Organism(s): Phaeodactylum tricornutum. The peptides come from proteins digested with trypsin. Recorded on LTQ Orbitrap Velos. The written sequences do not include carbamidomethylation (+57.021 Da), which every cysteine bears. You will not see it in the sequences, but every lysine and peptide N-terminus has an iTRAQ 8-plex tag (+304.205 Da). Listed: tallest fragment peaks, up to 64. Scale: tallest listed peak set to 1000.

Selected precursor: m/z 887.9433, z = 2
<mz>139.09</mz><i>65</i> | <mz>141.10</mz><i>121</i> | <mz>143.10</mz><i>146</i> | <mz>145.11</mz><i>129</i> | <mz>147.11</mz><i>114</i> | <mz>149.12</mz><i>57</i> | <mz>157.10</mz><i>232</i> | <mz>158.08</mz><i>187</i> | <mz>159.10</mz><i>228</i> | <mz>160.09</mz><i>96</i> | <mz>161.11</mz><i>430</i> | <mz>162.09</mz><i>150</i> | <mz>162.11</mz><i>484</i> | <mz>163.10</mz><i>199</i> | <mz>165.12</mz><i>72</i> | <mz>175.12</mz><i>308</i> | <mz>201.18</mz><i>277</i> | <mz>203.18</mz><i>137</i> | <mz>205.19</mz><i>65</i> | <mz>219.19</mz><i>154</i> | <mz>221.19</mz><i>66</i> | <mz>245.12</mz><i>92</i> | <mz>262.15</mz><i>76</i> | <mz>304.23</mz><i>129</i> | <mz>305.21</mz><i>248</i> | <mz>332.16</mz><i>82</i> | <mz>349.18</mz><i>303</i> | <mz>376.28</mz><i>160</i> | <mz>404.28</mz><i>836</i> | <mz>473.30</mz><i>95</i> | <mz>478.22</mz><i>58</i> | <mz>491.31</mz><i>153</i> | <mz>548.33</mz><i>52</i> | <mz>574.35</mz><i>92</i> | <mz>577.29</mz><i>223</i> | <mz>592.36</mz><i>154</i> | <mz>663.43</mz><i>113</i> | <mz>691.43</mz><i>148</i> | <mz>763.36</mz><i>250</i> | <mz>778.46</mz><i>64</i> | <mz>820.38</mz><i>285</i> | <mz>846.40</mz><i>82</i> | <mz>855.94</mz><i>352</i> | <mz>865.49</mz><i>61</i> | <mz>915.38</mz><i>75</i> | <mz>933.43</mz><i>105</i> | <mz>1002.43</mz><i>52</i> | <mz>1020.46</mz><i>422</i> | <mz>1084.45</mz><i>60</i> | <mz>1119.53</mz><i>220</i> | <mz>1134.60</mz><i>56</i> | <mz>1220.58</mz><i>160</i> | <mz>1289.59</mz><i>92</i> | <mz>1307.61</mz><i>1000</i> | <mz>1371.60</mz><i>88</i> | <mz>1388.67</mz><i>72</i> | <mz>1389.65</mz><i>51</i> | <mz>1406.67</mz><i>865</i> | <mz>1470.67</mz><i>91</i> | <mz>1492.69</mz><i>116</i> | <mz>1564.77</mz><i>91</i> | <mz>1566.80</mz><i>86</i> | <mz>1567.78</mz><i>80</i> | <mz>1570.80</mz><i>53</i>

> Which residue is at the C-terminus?
R, arginine.

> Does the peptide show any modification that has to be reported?
Yes, namely oxidation on M7.

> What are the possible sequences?
VSTVSSM(+15.99)GEVESSR - 99%

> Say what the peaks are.
1307.61 -> y13-CH4SO; 404.28 -> b1; 1020.46 -> y10-CH4SO; 855.94 -> p-CH4SO^2; 175.12 -> y1; 349.18 -> y3; 763.36 -> y7; 305.21 -> tag ion; 577.29 -> y5; 1119.53 -> y11-CH4SO; 376.28 -> a1; 1220.58 -> y12-CH4SO; 592.36 -> b3; 491.31 -> b2; 691.43 -> b4; 663.43 -> a4; 473.30 -> b2-H2O; 574.35 -> b3-H2O; 245.12 -> y2-NH3; 1371.60 -> y13; 332.16 -> y3-NH3; 262.15 -> y2; 778.46 -> b5; 865.49 -> b6; 1084.45 -> y10; 478.22 -> y4

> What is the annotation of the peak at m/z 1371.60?
You are looking at y13 at m/z 1371.60, which corresponds to the last 13 residues (STVSSMGEVESSR), charge 1+.

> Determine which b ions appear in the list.
b1, b2, b3, b4, b5 and b6.